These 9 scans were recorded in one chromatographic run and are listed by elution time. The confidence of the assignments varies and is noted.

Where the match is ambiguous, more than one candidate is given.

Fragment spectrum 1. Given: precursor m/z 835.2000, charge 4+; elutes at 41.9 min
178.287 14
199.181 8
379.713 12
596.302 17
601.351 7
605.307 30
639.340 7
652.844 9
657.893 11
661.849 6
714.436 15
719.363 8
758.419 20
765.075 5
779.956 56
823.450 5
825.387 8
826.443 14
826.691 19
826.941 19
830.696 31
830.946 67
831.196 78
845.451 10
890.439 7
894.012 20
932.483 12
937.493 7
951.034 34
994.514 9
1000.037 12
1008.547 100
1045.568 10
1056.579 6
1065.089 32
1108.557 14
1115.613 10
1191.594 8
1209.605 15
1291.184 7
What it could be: no confident match
Measured neutral mass: 3336.771 Da

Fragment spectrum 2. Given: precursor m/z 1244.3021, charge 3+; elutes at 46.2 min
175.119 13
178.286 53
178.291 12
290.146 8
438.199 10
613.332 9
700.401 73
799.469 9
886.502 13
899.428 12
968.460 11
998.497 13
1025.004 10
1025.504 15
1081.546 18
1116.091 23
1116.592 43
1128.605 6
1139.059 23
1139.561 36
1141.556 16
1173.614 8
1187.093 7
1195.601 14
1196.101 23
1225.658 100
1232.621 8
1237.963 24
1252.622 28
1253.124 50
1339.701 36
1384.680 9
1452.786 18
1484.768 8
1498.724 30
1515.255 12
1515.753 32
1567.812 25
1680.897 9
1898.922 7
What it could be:
#1 GVSFEIEHVEKDNLPQDLIDLNPNQSVPTLVDR (40%)
Measured neutral mass: 3729.884 Da
Fragment ions: 175.119 -> y1, 290.146 -> y2, 613.332 -> y11++, 700.401 -> y6, 799.469 -> y7, 886.502 -> y8, 899.428 -> b8, 998.497 -> b9, 1128.605 -> y10, 1225.658 -> y11, 1339.701 -> y12, 1452.786 -> y13, 1567.812 -> y14, 1680.897 -> y15

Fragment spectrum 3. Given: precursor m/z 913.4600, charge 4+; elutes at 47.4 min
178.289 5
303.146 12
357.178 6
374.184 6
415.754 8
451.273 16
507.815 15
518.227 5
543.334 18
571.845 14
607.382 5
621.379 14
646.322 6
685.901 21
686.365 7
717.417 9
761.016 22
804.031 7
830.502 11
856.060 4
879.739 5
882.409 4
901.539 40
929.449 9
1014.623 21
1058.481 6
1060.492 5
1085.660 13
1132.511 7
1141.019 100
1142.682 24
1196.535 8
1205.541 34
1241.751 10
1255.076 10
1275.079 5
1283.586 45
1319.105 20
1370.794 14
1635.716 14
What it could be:
#1 KTSSLSILAIAGVEPYQEKPGEEYMNEAQLAHF (90%)
Organism: Escherichia coli; Measured neutral mass: 3649.811 Da
Fragment ions: 303.146 -> y2, 357.178 -> AGVE internal, 374.184 -> y3, 415.754 -> b8++, 451.273 -> b9++, 507.815 -> b10++, 518.227 -> EPYQ internal, 543.334 -> b11++, 571.845 -> b12++, 621.379 -> b13++, 646.322 -> PYQEK internal, 685.901 -> b14++, 686.365 -> y6, 717.417 -> b7, 761.016 -> y19+++, 804.031 -> y20+++, 830.502 -> b8, 856.060 -> y22+++, 879.739 -> y23+++, 882.409 -> y15++, 901.539 -> b9, 929.449 -> y8, 1014.623 -> b10, 1060.492 -> y9, 1085.660 -> b11, 1132.511 -> y19-NH3++, 1141.019 -> y19++, 1142.682 -> b12, 1196.535 -> y20-H2O++, 1205.541 -> y20++, 1241.751 -> b13, 1255.076 -> y21++, 1275.079 -> y22-NH3++, 1283.586 -> y22++, 1319.105 -> y23++, 1370.794 -> b14, 1635.716 -> y14

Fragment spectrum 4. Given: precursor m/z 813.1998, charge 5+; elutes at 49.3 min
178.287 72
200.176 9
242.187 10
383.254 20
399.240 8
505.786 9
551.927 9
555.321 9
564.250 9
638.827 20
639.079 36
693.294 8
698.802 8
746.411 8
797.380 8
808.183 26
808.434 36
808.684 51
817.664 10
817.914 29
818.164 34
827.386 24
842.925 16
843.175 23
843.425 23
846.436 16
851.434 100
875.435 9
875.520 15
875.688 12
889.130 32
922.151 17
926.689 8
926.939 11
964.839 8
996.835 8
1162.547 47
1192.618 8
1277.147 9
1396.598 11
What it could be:
#1 GFMEVETPM[Oxidation]MQVIPGGASARPFITHHNALDLDMYLR via the M+1 peak (25%)
#2 GFMEVETPMM[Oxidation]QVIPGGASARPFITHHNALDLDMYLR via the M+1 peak (25%)
#3 GFMEVETPM[Oxidation]MQVIPGGASARPFITHHN[Deamidated]ALDLDMYLR (5%)
Measured neutral mass: 4060.963 Da (M+1 peak)
Fragment ions (first sequence): 564.250 -> b5, 693.294 -> b6, 851.434 -> y23+++, 889.130 -> y24+++, 922.151 -> y25+++, 964.839 -> y26+++, 1396.598 -> b12

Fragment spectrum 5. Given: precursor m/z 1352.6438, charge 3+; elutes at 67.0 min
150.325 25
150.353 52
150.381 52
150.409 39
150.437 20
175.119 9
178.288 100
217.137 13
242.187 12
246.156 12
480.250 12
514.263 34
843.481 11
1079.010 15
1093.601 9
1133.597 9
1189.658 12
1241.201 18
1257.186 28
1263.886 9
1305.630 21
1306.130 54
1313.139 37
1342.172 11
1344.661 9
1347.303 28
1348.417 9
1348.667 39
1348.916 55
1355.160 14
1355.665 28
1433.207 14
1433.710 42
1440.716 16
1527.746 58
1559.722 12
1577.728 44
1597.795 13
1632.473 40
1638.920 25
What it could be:
#1 MIEAC[Carbamidomethyl]DE[Methyl]NTIGVVPTFGVTYTGNYEFPQPLHDALDK (15%)
#2 MIE[Methyl]AC[Carbamidomethyl]DENTIGVVPTFGVTYTGNYEFPQPLHDALDK (15%)
#3 MIEAC[Carbamidomethyl]D[Methyl]ENTIGVVPTFGVTYTGNYEFPQPLHDALDK (5%)
Positional isomers that this scan does not fully resolve.
Measured neutral mass: 4054.910 Da
Fragment ions (first sequence): 217.137 -> a2, 1133.597 -> y10, 1305.630 -> y23++, 1306.130 -> y23++ isotope, 1355.160 -> y24++, 1355.665 -> y24++ isotope, 1433.207 -> y26++, 1433.710 -> y26++ isotope

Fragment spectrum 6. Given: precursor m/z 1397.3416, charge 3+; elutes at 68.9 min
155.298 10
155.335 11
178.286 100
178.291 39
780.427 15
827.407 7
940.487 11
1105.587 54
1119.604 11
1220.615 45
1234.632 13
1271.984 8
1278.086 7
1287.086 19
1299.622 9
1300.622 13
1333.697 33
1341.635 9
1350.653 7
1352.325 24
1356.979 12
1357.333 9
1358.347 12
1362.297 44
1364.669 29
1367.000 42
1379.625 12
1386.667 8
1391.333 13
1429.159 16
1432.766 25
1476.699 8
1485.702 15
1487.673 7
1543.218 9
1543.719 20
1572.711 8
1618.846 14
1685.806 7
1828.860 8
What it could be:
#1 SYPQHTIITEESGELE[Methyl]GTDQDVQWVIDPLDGTTNFIK (35%)
Measured neutral mass: 4189.003 Da
Fragment ions: 780.427 -> y7, 827.407 -> b7, 940.487 -> b8, 1105.587 -> y10, 1220.615 -> y11, 1299.622 -> b11, 1300.622 -> b11 isotope, 1333.697 -> y12, 1379.625 -> b24++, 1391.333 -> p-H2O+++, 1429.159 -> b25++, 1432.766 -> y13, 1476.699 -> b26-H2O++, 1485.702 -> b26++, 1543.218 -> b27++, 1543.719 -> b27++ isotope, 1572.711 -> b14, 1618.846 -> y14, 1685.806 -> b15, 1828.860 -> b16

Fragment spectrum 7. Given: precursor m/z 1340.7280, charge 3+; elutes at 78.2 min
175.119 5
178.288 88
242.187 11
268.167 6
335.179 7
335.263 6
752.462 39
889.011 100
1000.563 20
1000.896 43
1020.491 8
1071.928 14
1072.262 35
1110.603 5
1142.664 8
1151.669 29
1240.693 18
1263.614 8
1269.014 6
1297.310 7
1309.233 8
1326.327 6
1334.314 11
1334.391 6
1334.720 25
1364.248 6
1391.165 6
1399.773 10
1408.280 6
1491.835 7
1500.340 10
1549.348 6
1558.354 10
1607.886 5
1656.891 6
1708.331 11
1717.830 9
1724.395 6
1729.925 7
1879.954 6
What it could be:
#1 ITAYIEDVDALAQAGADIIAIDGTDRPRPVPVETLLAR via the M+1 peak (60%)
Measured neutral mass: 4019.162 Da (M+1 peak)
Fragment ions: 175.119 -> y1, 268.167 -> b3-H2O, 752.462 -> y13++, 889.011 -> y16++, 1020.491 -> b9, 1142.664 -> y21-H2O++, 1151.669 -> y21++, 1269.014 -> y36+++, 1334.391 -> p-H2O+++, 1334.720 -> p-NH3+++, 1364.248 -> y26-NH3++, 1399.773 -> y27-NH3++, 1408.280 -> y27++, 1491.835 -> y29-NH3++, 1500.340 -> y29++, 1549.348 -> y30-NH3++, 1717.830 -> b17

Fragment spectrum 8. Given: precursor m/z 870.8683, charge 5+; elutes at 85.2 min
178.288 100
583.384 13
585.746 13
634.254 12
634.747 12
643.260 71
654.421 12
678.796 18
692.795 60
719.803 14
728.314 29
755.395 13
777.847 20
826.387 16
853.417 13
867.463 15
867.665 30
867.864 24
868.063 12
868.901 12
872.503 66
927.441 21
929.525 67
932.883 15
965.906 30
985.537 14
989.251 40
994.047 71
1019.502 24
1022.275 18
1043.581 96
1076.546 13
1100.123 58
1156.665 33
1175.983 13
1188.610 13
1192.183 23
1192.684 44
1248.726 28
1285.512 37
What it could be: none found
Measured neutral mass: 4349.305 Da

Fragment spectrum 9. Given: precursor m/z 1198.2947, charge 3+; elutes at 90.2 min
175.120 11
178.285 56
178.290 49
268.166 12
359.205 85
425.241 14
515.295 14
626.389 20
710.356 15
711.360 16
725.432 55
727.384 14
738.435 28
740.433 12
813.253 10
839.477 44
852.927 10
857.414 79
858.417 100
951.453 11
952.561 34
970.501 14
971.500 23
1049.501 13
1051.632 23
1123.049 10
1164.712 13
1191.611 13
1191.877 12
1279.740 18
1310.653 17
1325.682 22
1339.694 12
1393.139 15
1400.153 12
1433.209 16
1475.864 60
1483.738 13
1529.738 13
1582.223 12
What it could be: unassigned
Measured neutral mass: 3591.862 Da

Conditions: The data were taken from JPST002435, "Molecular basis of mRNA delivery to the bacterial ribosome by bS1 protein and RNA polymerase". The sample analysed here came from Escherichia coli. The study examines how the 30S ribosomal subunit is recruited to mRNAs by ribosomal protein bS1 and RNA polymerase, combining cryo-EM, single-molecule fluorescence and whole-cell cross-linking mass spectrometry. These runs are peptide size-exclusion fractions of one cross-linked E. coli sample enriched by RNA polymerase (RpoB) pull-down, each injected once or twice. Sample details: fraction: peptide SEC fraction 5. The peptides result from digestion with trypsin. Which instrument and fragmentation? Orbitrap Fusion Lumos and HCD.